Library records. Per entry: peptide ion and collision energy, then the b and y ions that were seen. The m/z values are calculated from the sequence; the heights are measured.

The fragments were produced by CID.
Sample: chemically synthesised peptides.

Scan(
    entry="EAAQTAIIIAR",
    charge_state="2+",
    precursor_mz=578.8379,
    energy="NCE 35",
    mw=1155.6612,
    peak_list=[(175.119, 3, "y1"), (201.087, 4, "b2"), (246.156, 31, "y2"), (272.124, 5, "b3"), (359.240, 48, "y3"), (400.183, 9, "b4"), (443.279, 11, "y8²⁺"), (472.324, 100, "y4"), (478.798, 13, "y9²⁺"), (501.230, 9, "b5"), (572.267, 7, "b6"), (585.408, 61, "y5"), (656.445, 46, "y6"), (685.352, 17, "b7"), (757.493, 58, "y7"), (798.436, 12, "b8"), (885.552, 16, "y8"), (911.520, 13, "b9"), (956.589, 11, "y9"), (982.557, 4, "b10"), (1027.626, 1, "y10")]
)

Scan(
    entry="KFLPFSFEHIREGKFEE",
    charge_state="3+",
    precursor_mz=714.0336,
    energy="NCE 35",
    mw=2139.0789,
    peak_list=[(276.171, 1, "b2"), (277.103, 1, "y2"), (305.148, 1, "y5²⁺"), (317.192, 1, "b5²⁺"), (389.255, 4, "b3"), (424.171, 1, "y3"), (434.242, 1, "b7²⁺"), (447.719, 1, "y7²⁺"), (486.307, 1, "b4"), (504.261, 1, "y8²⁺"), (552.266, 1, "y4"), (567.293, 2, "b9²⁺"), (572.791, 6, "y9²⁺"), (609.288, 2, "y5"), (633.376, 1, "b5"), (637.312, 1, "y10²⁺"), (701.885, 1, "b11²⁺"), (710.846, 1, "y11²⁺"), (720.408, 1, "b6"), (738.330, 3, "y6"), (754.362, 5, "y12²⁺"), (766.406, 1, "b12²⁺"), (794.917, 3, "b13²⁺"), (827.897, 5, "y13²⁺"), (858.965, 5, "b14²⁺"), (867.476, 7, "b7"), (876.423, 100, "y14²⁺"), (894.432, 3, "y7"), (932.965, 47, "y15²⁺"), (996.519, 4, "b8"), (997.020, 4, "b16²⁺"), (1006.499, 56, "y16²⁺"), (1007.516, 28, "y8"), (1133.578, 1, "b9"), (1144.575, 3, "y9"), (1246.662, 1, "b10"), (1273.617, 1, "y10"), (1402.763, 1, "b11"), (1420.686, 1, "y11"), (1507.718, 1, "y12"), (1531.806, 1, "b12"), (1588.827, 1, "b13"), (1654.786, 1, "y13"), (1751.839, 1, "y14")]
)

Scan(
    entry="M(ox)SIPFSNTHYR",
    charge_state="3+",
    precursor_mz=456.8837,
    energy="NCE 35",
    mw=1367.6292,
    peak_list=[(175.119, 1, "y1"), (235.075, 7, "b2"), (238.124, 1, "y3²⁺"), (288.648, 1, "y4²⁺"), (338.182, 1, "y2"), (345.670, 1, "y5²⁺"), (348.159, 14, "b3"), (389.186, 1, "y6²⁺"), (445.212, 12, "b4"), (462.720, 2, "y7²⁺"), (475.241, 1, "y3"), (511.246, 100, "y8²⁺"), (567.788, 13, "y9²⁺"), (576.289, 1, "y4"), (592.280, 1, "b5"), (597.766, 1, "b10²⁺"), (611.304, 7, "y10²⁺"), (679.312, 1, "b6"), (690.332, 1, "y5"), (777.364, 1, "y6"), (793.355, 1, "b7"), (894.403, 1, "b8"), (924.432, 1, "y7"), (1021.485, 1, "y8"), (1031.462, 1, "b9")]
)

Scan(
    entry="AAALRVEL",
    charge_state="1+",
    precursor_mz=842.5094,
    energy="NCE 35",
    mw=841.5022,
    peak_list=[(327.203, 7, "b4"), (360.213, 1, "y3"), (483.304, 51, "b5"), (516.314, 6, "y4"), (582.372, 16, "b6"), (629.398, 6, "y5"), (700.435, 7, "y6"), (711.415, 100, "b7"), (771.472, 2, "y7")]
)

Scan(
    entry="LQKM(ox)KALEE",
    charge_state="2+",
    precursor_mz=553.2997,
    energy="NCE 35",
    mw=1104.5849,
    peak_list=[(242.150, 36, "b2"), (259.144, 27, "b4²⁺"), (277.103, 11, "y2"), (295.163, 2, "y5²⁺"), (323.191, 2, "b5²⁺"), (370.245, 5, "b3"), (390.187, 3, "y3"), (415.252, 16, "b7²⁺"), (432.728, 23, "y7²⁺"), (461.224, 6, "y4"), (479.773, 100, "b8²⁺"), (496.758, 11, "y8²⁺"), (517.280, 21, "b4"), (589.319, 18, "y5"), (645.375, 8, "b5"), (716.412, 12, "b6"), (736.355, 27, "y6"), (829.496, 39, "b7"), (864.450, 64, "y7"), (958.539, 10, "b8"), (992.508, 1, "y8")]
)

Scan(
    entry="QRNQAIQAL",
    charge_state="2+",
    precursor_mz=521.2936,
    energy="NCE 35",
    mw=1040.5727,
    peak_list=[(203.139, 15, "y2"), (264.138, 1, "b4²⁺"), (285.167, 5, "b2"), (299.656, 2, "b5²⁺"), (331.198, 26, "y3"), (356.198, 8, "b6²⁺"), (399.210, 14, "b3"), (420.228, 47, "b7²⁺"), (444.282, 9, "y4"), (455.746, 100, "b8²⁺"), (515.319, 1, "y5"), (527.268, 2, "b4"), (598.306, 13, "b5"), (643.377, 1, "y6"), (711.390, 55, "b6"), (757.420, 4, "y7"), (839.448, 31, "b7"), (910.485, 3, "b8"), (913.521, 1, "y8")]
)

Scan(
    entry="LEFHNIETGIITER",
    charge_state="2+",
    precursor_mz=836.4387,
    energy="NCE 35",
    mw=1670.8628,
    peak_list=[(243.134, 1, "b2"), (304.162, 2, "y2"), (390.202, 1, "b3"), (395.227, 1, "y7²⁺"), (405.209, 13, "y3"), (442.219, 3, "b7²⁺"), (459.748, 1, "y8²⁺"), (492.743, 1, "b8²⁺"), (518.293, 19, "y4"), (521.254, 1, "b9²⁺"), (527.261, 15, "b4"), (573.312, 1, "y10²⁺"), (577.796, 1, "b10²⁺"), (631.377, 5, "y5"), (634.338, 1, "b11²⁺"), (641.841, 83, "y11²⁺"), (684.862, 2, "b12²⁺"), (688.399, 27, "y6"), (715.375, 100, "y12²⁺"), (749.383, 1, "b13²⁺"), (754.388, 42, "b6"), (779.897, 10, "y13²⁺"), (789.446, 46, "y7"), (883.431, 18, "b7"), (918.489, 99, "y8"), (984.479, 7, "b8"), (1031.573, 61, "y9"), (1041.500, 4, "b9"), (1145.616, 93, "y10"), (1154.584, 14, "b10"), (1267.668, 14, "b11"), (1282.675, 11, "y11"), (1368.716, 2, "b12"), (1429.743, 3, "y12"), (1497.758, 4, "b13")]
)

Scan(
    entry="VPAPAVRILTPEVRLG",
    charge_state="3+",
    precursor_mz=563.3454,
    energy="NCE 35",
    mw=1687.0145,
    peak_list=[(173.116, 1, "y3²⁺"), (189.123, 1, "y2"), (197.128, 5, "b2"), (268.166, 7, "b3"), (287.171, 1, "y5²⁺"), (335.698, 11, "y6²⁺"), (345.224, 1, "y3"), (346.216, 1, "b7²⁺"), (365.218, 1, "b4"), (386.222, 3, "y7²⁺"), (402.758, 1, "b8²⁺"), (436.255, 1, "b5"), (442.764, 1, "y8²⁺"), (444.293, 6, "y4"), (459.300, 4, "b9²⁺"), (509.824, 6, "b10²⁺"), (535.324, 1, "b6"), (573.336, 2, "y5"), (577.356, 1, "y10²⁺"), (622.872, 5, "b12²⁺"), (626.890, 3, "y11²⁺"), (662.409, 6, "y12²⁺"), (670.388, 12, "y6"), (672.406, 1, "b13²⁺"), (691.425, 1, "b7"), (710.935, 93, "y13²⁺"), (746.454, 100, "y14²⁺"), (750.456, 1, "b14²⁺"), (771.436, 5, "y7"), (794.980, 36, "y15²⁺"), (804.509, 1, "b8"), (884.520, 1, "y8"), (917.593, 1, "b9"), (997.604, 1, "y9"), (1018.641, 2, "b10")]
)

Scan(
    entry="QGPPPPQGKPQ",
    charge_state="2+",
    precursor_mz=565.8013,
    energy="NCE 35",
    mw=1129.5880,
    peak_list=[(186.087, 1, "b2"), (244.129, 14, "y2"), (283.140, 2, "b3"), (327.682, 1, "y6²⁺"), (372.224, 3, "y3"), (376.208, 2, "y7²⁺"), (380.193, 1, "b4"), (424.735, 4, "y8²⁺"), (429.246, 7, "y4"), (444.240, 1, "b9²⁺"), (473.261, 63, "y9²⁺"), (477.246, 1, "b5"), (492.767, 2, "b10²⁺"), (501.772, 3, "y10²⁺"), (557.304, 100, "y5"), (574.298, 1, "b6"), (654.357, 8, "y6"), (702.357, 4, "b7"), (751.410, 12, "y7"), (759.378, 1, "b8"), (848.462, 6, "y8"), (887.473, 2, "b9"), (945.515, 2, "y9"), (984.526, 1, "b10"), (1002.537, 1, "y10")]
)

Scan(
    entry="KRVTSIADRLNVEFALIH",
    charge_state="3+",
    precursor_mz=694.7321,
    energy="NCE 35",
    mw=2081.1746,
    peak_list=[(227.145, 1, "y4²⁺"), (243.163, 1, "b4²⁺"), (269.161, 2, "y2"), (285.203, 1, "b2"), (300.679, 1, "y5²⁺"), (343.221, 1, "b6²⁺"), (365.200, 1, "y6²⁺"), (378.740, 1, "b7²⁺"), (382.245, 1, "y3"), (384.272, 1, "b3"), (436.253, 1, "b8²⁺"), (453.282, 1, "y4"), (485.319, 1, "b4"), (514.304, 1, "b9²⁺"), (528.298, 1, "y9²⁺"), (570.846, 1, "b10²⁺"), (572.352, 1, "b5"), (600.350, 1, "y5"), (606.348, 3, "y10²⁺"), (627.867, 1, "b11²⁺"), (663.862, 1, "y11²⁺"), (677.402, 3, "b12²⁺"), (685.436, 2, "b6"), (699.380, 1, "y12²⁺"), (729.393, 1, "y6"), (741.923, 8, "b13²⁺"), (755.922, 1, "y13²⁺"), (756.473, 1, "b7"), (799.438, 1, "y14²⁺"), (815.457, 5, "b14²⁺"), (828.461, 1, "y7"), (849.962, 1, "y15²⁺"), (850.976, 19, "b15²⁺"), (871.500, 5, "b8"), (899.497, 5, "y16²⁺"), (907.518, 60, "b16²⁺"), (942.504, 1, "y8"), (964.060, 100, "b17²⁺"), (977.547, 1, "y17²⁺"), (1027.601, 1, "b9"), (1055.588, 1, "y9"), (1140.685, 1, "b10"), (1211.690, 1, "y10"), (1254.728, 1, "b11"), (1326.716, 1, "y11"), (1353.796, 1, "b12"), (1482.839, 1, "b13"), (1629.907, 1, "b14"), (1700.944, 1, "b15"), (1814.028, 1, "b16")]
)

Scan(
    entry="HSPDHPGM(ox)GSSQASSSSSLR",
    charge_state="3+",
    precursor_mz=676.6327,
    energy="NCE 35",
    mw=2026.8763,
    peak_list=[(225.098, 11, "b2"), (287.622, 1, "b5²⁺"), (288.203, 1, "y2"), (437.178, 5, "b4"), (438.177, 3, "b8²⁺"), (462.267, 8, "y4"), (466.688, 2, "b9²⁺"), (510.204, 3, "b10²⁺"), (549.299, 10, "y5"), (553.720, 7, "b11²⁺"), (574.237, 25, "b5"), (577.276, 7, "y12²⁺"), (636.331, 25, "y6"), (650.794, 8, "y13²⁺"), (653.267, 18, "b13²⁺"), (696.784, 6, "b14²⁺"), (723.363, 31, "y7"), (727.831, 100, "y15²⁺"), (728.311, 100, "b7"), (740.299, 2, "b15²⁺"), (794.400, 26, "y8"), (796.360, 10, "y16²⁺"), (827.332, 1, "b17²⁺"), (870.848, 12, "b18²⁺"), (902.400, 65, "y18²⁺"), (922.459, 7, "y9"), (927.390, 4, "b19²⁺"), (1009.491, 7, "y10"), (1019.400, 1, "b10"), (1096.523, 3, "y11"), (1153.544, 4, "y12")]
)